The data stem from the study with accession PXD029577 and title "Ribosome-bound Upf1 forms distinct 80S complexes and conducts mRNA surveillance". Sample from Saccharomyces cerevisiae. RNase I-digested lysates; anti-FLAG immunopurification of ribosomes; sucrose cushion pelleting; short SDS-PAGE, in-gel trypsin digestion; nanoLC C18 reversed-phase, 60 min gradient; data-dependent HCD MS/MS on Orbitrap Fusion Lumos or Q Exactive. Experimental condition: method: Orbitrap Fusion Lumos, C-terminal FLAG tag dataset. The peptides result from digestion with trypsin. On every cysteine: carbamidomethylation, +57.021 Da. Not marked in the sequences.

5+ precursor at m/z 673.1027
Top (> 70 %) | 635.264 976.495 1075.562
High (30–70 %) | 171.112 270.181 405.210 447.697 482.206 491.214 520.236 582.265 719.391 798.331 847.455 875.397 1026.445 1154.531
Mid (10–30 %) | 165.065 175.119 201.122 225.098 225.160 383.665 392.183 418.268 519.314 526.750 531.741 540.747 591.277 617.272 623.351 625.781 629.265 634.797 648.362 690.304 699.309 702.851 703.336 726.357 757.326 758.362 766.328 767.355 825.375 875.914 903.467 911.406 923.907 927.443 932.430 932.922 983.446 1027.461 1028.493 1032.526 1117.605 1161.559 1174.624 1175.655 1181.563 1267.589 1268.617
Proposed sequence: HSFQEHQSVTSETNTDEHIKDIYDDTER
Confidence in the match: almost certain, 99%
Mods: none; Bonds covered: 21 of 27; Protein match: rRNA-processing protein EBP2 (EBP2, P36049); Taxon: Saccharomyces cerevisiae
Assignments:
635.264 y5
520.236 y4
798.331 y6
1154.531 y9
491.214 b8^2+
875.397 y14^2+
405.210 y3
1026.445 y8
482.206 b4-18
582.265 b10-18^2+
447.697 b7^2+
911.406 y7
175.119 y1
540.747 b9^2+
531.741 b9-18^2+
225.098 b2
625.781 b11-18^2+
932.430 y15^2+
383.665 b6^2+
699.309 b12^2+
690.304 b12-18^2+
923.907 y15-17^2+
634.797 b11^2+
201.122 int(VT)
758.362 y12-18^2+
766.328 b6
767.355 y12^2+
392.183 int(DIY)
702.851 y11^2+
591.277 b10^2+
629.265 b5